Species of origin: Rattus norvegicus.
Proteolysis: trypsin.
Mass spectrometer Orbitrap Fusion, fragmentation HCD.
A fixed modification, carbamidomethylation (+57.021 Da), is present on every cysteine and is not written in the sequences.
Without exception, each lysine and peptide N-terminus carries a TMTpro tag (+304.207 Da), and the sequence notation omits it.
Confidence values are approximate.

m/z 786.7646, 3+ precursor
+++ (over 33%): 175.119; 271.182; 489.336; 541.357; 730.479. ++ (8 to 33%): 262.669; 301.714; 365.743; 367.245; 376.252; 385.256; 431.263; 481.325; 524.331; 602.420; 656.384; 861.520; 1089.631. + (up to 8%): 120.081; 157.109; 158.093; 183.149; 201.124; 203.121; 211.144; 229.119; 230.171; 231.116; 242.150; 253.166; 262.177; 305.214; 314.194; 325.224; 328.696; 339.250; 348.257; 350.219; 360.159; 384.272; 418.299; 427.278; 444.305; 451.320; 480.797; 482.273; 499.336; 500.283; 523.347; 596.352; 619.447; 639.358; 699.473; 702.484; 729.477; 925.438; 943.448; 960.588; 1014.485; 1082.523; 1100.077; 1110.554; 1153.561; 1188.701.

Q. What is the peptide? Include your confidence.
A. {"ALLQMVEVAGAAEDDPLRR": "99%"}

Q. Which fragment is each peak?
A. y1-H2O = 157.109, y1-NH3 = 158.093, y1 = 175.119, internal-PL-CO = 183.149, internal-VE-CO = 201.124, internal-MV-CO = 203.121, internal-PL = 211.144, internal-VE = 229.119, internal-MV = 231.116, internal-LQ = 242.150, y4-NH3(2+) = 262.669, y4(2+) = 271.182, whole tag = 305.214, y2-NH3 = 314.194, y5(2+) = 328.696, a1 = 348.257, internal-MVE = 360.159, internal-PLR = 367.245, b1 = 376.252, y3-NH3 = 427.278, y3 = 444.305, internal-DPLR = 482.273, b2 = 489.336, y4-H2O = 523.347, y4-NH3 = 524.331, y4 = 541.357, b3 = 602.420, y5-NH3 = 639.358, y5 = 656.384, a4 = 702.484, b4 = 730.479, b5 = 861.520, b6 = 960.588, y10-NH3 = 1082.523, b7 = 1089.631, y11-NH3 = 1153.561, b8 = 1188.701

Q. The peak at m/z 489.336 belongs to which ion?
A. The peak at m/z 489.336 comes from b2, that is, the first 2 residues (AL), charge 1+.

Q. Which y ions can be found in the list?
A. y1, y3, y4 and y5.

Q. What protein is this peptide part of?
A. Anion exchange protein 2 (Slc4a2, P23347), residues 656 to 674.